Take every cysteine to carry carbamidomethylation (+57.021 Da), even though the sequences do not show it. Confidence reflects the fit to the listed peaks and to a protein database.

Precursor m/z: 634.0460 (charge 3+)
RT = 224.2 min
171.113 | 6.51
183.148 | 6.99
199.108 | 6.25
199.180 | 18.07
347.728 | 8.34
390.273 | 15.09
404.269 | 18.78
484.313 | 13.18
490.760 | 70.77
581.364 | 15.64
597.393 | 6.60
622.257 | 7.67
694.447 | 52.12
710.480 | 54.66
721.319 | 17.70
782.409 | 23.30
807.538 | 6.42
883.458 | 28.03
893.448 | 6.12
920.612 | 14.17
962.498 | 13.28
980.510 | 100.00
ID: LIKLELPLPTYEMVLK
How sure: 90%
Modifications: none; Calculated monoisotopic mass: 1899.1155 Da; Mass error: +0.4 ppm; Bond coverage: 6 of 15; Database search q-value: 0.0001; Protein's organism: Pseudomonas putida; Observed mass: 1899.116 Da; Order not shown by the fragments: L1-E5, Y11-K16
Annotation: PT-CO internal (171.113), PT internal (199.108), a_2 (199.180), b_7^2 (404.269), IKLE internal (484.313), y_8^2 (490.760), b_5 (597.393), PTYEM internal (622.257), b_6 (710.480), PTYEMV internal (721.319), y_6 (782.409), b_7 (807.538), y_7 (883.458), b_8 (920.612), y_8-H2O (962.498), y_8 (980.510)

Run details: Species sampled: Pseudomonas putida KT2440. Recorded for this sample: strain: PaW85 (KT2440 isogenic); material: whole cells; genotype: truA deletion; medium: M9 glucose + casamino acids; time: mid-log phase. Protease used: trypsin. Acquired on LTQ Orbitrap XL.